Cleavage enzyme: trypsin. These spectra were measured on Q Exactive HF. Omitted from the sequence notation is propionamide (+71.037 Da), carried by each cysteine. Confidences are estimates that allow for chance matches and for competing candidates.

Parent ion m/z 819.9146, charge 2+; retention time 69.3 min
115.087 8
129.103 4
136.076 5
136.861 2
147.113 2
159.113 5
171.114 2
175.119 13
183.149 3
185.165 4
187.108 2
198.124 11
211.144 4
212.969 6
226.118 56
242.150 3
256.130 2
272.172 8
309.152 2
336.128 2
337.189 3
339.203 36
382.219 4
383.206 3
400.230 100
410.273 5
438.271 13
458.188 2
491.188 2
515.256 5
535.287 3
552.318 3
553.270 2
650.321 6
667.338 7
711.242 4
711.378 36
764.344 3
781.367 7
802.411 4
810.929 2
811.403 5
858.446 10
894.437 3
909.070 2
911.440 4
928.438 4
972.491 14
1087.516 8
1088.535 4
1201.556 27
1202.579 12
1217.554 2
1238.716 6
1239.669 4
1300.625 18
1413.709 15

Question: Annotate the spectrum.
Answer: y1 = 175.12, a2 = 198.12, b2 = 226.12, internal QL = 242.15, b3 = 339.20, y3-H2O = 382.22, y3-NH3 = 383.21, y3 = 400.23, a4 = 410.27, b4 = 438.27, internal NDNF = 491.19, y4 = 515.26, b5-NH3 = 535.29, b5 = 552.32, b6 = 667.34, y6 = 711.38, p-NH3++ = 811.40, y7 = 858.45, y8 = 972.49, y9 = 1087.52, y10 = 1201.56, y11 = 1300.63, y12 = 1413.71

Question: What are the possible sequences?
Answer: PQLVNDNFPVDPQR, 0.99

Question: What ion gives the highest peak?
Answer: Peak m/z 400.230 -> y3: the last 3 residues (PQR), charge 1+.

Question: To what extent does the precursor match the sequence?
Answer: -0.9 ppm, based on a calculated m/z of 819.9154.

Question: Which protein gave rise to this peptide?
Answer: S-formylglutathione hydrolase (ESD, Q08E20), residues 129 to 142.

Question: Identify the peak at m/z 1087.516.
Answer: The peak at m/z 1087.516 is y9: the last 9 residues (DNFPVDPQR), charge 1+.